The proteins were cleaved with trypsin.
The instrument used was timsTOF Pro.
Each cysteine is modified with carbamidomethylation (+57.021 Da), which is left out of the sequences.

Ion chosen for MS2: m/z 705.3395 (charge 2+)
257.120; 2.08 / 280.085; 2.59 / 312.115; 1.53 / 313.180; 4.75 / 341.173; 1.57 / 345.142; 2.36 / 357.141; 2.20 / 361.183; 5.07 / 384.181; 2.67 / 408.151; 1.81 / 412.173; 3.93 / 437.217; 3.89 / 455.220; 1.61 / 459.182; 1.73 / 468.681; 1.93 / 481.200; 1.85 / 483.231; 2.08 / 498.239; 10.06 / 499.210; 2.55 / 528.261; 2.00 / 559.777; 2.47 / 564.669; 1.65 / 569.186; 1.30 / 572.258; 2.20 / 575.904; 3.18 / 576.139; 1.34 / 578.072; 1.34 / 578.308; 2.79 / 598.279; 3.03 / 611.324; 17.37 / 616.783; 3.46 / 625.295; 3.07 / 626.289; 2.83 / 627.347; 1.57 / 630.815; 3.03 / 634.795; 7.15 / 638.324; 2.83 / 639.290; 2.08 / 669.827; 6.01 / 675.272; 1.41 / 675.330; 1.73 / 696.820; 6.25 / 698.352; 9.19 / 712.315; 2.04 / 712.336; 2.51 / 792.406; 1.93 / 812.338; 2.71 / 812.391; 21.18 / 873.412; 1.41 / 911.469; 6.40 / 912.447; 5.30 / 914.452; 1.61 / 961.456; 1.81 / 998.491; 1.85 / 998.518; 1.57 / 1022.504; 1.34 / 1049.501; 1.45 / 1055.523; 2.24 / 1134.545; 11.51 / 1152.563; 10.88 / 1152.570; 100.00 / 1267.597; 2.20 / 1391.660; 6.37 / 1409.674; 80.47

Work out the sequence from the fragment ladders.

Charge 2+ and m/z 705.3395 put the neutral mass of the precursor at 1408.664 Da.

We read the y series from the C-terminus, starting from water plus a proton (19.018):
y? 361.183: +342.165 = a gap that may be R + W (this step gives no order)
y? 498.239: +137.056 = H
y? 611.324: +113.085 = L/I
y? 698.352: +87.028 = S
y? 812.391: +114.039 = N
y? 911.469: +99.078 = V
y? 998.491: +87.022 = S
y? 1055.523: +57.032 = G
y? 1152.570: +97.047 = P
y? 1267.597: +115.027 = D
Beyond the last y ion, up to the whole peptide (MH+): 142.07 = a gap consistent with A + A

Start at 1.007 (a proton) and follow the b series from the N-terminus:
b? 499.210: +498.203 = an open gap
b? 598.279: +99.069 = V
b? 712.336: +114.057 = N
b? 912.447: +200.111 = a gap that may be L/I + S, or T + V (this step gives no order)
b? 1049.501: +137.054 = H
Between the last b ion and the whole peptide (MH+ - H2O): 342.16 = an open gap

These singly charged ions give only part of the sequence: <142.07>DPGSVNSLH<342.165>. Read L as L or I.

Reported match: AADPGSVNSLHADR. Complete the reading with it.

AA weighs 142.074, for the gap of 142.07.
ADR weighs 342.165, for the gap of 342.165.
The whole peptide comes to 1408.670 Da, against 1408.664 measured.

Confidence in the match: 99%
Assigned peaks:
ion	m/z
y3	361.18
y4	498.24
y5	611.32
y6	698.35
y7	812.39
y8	911.47
y9	998.49
y10	1055.52
y10^2	528.26
y11	1152.57
y12	1267.60
y13^2	669.83
b6	499.21
b7	598.28
b8	712.34
b10	912.45
b11	1049.50
y11-H2O	1134.55
y12-H2O^2	625.30
b6-H2O	481.20
prec-NH3^2	696.82
prec	1409.67
internal-DPGS	357.14
internal-PGSVN	455.22